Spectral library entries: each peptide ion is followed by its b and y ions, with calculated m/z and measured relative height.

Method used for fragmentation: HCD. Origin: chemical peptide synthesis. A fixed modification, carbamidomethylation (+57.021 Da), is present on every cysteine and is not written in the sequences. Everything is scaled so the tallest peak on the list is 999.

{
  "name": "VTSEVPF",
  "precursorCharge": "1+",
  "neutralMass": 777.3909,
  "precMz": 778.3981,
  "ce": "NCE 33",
  "mass": [201.123, 263.139, 288.155, 362.207, 417.198, 516.266],
  "rel_int": [210, 999, 70, 60, 729, 110],
  "label": ["b2", "y2", "b3", "y3", "b4", "b5"]
}

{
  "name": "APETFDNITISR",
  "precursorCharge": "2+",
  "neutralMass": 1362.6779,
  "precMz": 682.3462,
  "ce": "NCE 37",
  "mass": [169.097, 175.119, 262.151, 298.140, 375.235, 399.187, 476.283, 546.256, 589.367, 646.828, 661.283, 703.410, 818.437, 965.505, 1066.553, 1195.595, 1292.648],
  "rel_int": [470, 230, 210, 190, 130, 70, 410, 20, 210, 90, 10, 769, 639, 689, 999, 619, 60],
  "label": ["b2", "y1", "y2", "b3", "y3", "b4", "y4", "b5", "y5", "y11++", "b6", "y6", "y7", "y8", "y9", "y10", "y11"]
}

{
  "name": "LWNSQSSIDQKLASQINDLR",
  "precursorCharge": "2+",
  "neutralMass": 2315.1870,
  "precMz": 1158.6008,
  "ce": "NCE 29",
  "mass": [175.119, 288.203, 300.171, 403.230, 414.214, 501.246, 517.273, 629.304, 630.357, 716.336, 758.416, 844.452, 845.448, 908.482, 916.485, 951.998, 1009.019, 1029.569, 1031.479, 1102.059, 1157.664, 1285.722, 1400.717, 1471.754, 1513.833, 1600.865, 1687.897],
  "rel_int": [250, 999, 250, 62, 125, 125, 250, 125, 187, 62, 187, 62, 500, 125, 624, 187, 437, 500, 250, 125, 312, 624, 624, 125, 125, 187, 312],
  "label": ["y1", "y2", "b2", "y3", "b3", "b4", "y4", "b5", "y5", "b6", "y6", "y15++", "y7", "y16++", "y8", "y17++", "y18++", "y9", "b9", "y19++", "y10", "y11", "b12", "b13", "y13", "y14", "y15"]
}

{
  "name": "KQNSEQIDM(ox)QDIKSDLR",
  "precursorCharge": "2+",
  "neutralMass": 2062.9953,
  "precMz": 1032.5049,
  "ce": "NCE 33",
  "mass": [175.119, 257.161, 288.203, 371.204, 403.230, 458.236, 490.262, 587.278, 618.357, 715.337, 731.441, 828.421, 846.468, 974.527],
  "rel_int": [220, 80, 999, 50, 70, 20, 120, 40, 150, 60, 300, 30, 80, 50],
  "label": ["y1", "b2", "y2", "b3", "y3", "b4", "y4", "b5", "y5", "b6", "y6", "b7", "y7", "y8"]
}

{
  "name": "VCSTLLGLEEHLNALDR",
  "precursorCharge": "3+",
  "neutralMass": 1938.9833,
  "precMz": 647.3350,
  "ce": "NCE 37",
  "mass": [175.119, 260.106, 290.146, 347.138, 403.230, 419.730, 474.267, 484.251, 548.773, 588.310, 605.315, 633.826, 690.367, 701.394, 746.910, 769.388, 797.433, 838.453, 840.949, 967.496, 1096.538, 1209.622, 1266.644, 1379.728, 1492.812],
  "rel_int": [679, 549, 110, 60, 130, 300, 270, 100, 110, 749, 120, 709, 539, 759, 120, 30, 60, 729, 70, 569, 609, 150, 999, 280, 30],
  "label": ["y1", "b2", "y2", "b3", "y3", "y7++", "y4", "y8++", "y9++", "y5", "y10++", "y11++", "y12++", "y6", "y13++", "b14++", "y14++", "y7", "y15++", "y8", "y9", "y10", "y11", "y12", "y13"]
}

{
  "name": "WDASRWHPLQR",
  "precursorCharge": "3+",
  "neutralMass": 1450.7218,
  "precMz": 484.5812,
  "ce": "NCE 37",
  "mass": [175.119, 257.161, 302.114, 303.178, 325.690, 373.151, 416.262, 470.215, 496.780, 513.314, 540.297, 575.815, 616.284, 633.329, 639.312, 650.373, 836.453, 939.422],
  "rel_int": [420, 180, 40, 160, 20, 10, 260, 10, 30, 999, 60, 519, 80, 689, 30, 150, 120, 30],
  "label": ["y1", "y4++", "b2", "y2", "y5++", "b3", "y3", "b7++", "y7++", "y4", "y8++", "y9++", "b5", "y10++", "b10++", "y5", "y6", "b7"]
}